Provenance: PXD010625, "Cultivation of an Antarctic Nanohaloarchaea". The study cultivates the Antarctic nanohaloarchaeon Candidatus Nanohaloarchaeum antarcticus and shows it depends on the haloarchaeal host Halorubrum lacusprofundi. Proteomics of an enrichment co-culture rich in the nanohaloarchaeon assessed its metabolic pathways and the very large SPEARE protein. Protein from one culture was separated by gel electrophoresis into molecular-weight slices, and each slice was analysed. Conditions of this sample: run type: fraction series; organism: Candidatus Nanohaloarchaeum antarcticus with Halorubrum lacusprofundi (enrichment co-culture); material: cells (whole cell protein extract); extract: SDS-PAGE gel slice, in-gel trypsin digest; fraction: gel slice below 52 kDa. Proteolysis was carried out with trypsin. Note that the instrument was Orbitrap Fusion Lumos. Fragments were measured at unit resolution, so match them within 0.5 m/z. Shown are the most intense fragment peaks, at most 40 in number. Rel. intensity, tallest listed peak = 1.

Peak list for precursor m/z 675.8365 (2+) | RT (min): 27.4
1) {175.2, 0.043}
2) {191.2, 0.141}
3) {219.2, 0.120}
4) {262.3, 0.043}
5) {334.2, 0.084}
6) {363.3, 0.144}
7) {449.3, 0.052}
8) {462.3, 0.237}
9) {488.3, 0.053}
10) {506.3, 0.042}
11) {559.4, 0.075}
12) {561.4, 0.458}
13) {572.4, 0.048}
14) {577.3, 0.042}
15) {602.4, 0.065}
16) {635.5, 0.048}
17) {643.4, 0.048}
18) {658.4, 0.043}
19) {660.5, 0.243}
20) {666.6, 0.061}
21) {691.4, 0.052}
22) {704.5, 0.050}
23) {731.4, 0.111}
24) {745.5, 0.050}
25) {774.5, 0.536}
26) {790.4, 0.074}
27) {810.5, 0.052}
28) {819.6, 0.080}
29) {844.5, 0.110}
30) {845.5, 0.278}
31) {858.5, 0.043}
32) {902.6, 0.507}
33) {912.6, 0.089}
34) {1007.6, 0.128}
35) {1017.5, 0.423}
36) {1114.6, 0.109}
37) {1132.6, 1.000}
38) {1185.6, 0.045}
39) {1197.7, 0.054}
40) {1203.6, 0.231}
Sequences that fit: {"FADDGANVVVTSR": 0.99}
Mods: none; Precursor mass error: +0.7 ppm; Intensity explained: 83%; Measured neutral mass: 1349.658 Da; Stretches of unproven order: none
Fragment matches:
175.2	y1
191.2	a2
219.2	b2
262.3	y2
334.2	b3
363.3	y3
449.3	b4
462.3	y4
488.3	b5-H2O
506.3	b5
561.4	y5
577.3	b6
602.4	y12++
643.4	y6-NH3
660.5	y6
691.4	b7
774.5	y7
790.4	b8
845.5	y8
902.6	y9
1017.5	y10
1114.6	y11-H2O
1132.6	y11
1185.6	y12-H2O
1203.6	y12